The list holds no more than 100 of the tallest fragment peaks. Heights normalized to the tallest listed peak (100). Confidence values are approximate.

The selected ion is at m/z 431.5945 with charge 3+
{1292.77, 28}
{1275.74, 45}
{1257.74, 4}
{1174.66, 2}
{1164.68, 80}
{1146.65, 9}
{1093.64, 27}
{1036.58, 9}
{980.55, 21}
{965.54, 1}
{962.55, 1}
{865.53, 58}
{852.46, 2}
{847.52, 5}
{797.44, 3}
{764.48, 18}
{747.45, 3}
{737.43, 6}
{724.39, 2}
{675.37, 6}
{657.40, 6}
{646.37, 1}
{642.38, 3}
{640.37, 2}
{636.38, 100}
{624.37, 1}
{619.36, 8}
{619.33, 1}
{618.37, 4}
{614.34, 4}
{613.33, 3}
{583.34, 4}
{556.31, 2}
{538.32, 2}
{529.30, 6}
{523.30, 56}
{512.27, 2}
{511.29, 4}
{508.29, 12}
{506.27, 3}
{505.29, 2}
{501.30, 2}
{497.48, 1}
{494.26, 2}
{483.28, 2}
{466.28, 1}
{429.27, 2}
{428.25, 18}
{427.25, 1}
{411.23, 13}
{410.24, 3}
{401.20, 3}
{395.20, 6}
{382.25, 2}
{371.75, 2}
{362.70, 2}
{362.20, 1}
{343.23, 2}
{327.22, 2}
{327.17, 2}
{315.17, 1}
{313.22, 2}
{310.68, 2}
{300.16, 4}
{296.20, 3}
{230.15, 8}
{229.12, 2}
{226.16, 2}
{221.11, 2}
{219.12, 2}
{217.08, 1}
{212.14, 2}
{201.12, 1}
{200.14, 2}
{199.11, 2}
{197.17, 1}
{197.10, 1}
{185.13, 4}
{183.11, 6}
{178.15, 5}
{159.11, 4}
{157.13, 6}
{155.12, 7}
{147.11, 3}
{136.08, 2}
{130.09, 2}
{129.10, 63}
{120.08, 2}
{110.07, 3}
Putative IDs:
1) KALDTKIGRYK (firm)
Calculated mass: 1291.7612 Da; Intensity explained: 76%; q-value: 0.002; From protein: SWI/SNF-related matrix-associated actin-dependent regulator of chromatin subfamily A member 5 (SMARCA5, O60264); Protein positions: 919-929; Organism: Homo sapiens; Neutral mass: 1291.762 Da; Residues the ladder does not order: R9-Y10
Peak identities:
636.38,y_5
1164.68,y_10
129.10,y_1-H2O
865.53,y_7
523.30,y_4
1292.77,precursor
1093.64,y_9
980.55,y_8
764.48,y_6
428.25,b_4
411.23,b_4-NH3
619.36,y_5-NH3
230.15,int TK
183.11,b_2-NH3
657.40,b_6
157.13,int AL-CO
529.30,b_5
847.52,y_7-H2O
185.13,int AL
300.16,int ALD
511.29,b_5-H2O
747.45,y_6-NH3
506.27,y_4-NH3
147.11,y_1
401.20,int ALDT
410.24,b_4-H2O
296.20,b_3-NH3
212.14,int TK-H2O
229.12,int LD
343.23,int TKI
640.37,b_6-NH3
136.08,imm Y
512.27,b_5-NH3
313.22,b_3
538.32,y_9-H2O++
200.14,b_2
505.29,y_4-H2O
130.09,y_1-NH3
327.22,int IGR
501.30,a_5
201.12,int LD-CO
466.28,y_3
962.55,y_8-H2O
217.08,int DT

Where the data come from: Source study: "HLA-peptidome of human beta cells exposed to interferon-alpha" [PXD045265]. Species: Homo sapiens. Conditions of this sample: strain: ECN90 beta-cell line; material: pancreatic beta cells; treatment: interferon-alpha; fraction: even HPLC fractions pool. Protease treatment was omitted before the peptides were measured. Spectrometer: Q Exactive HF.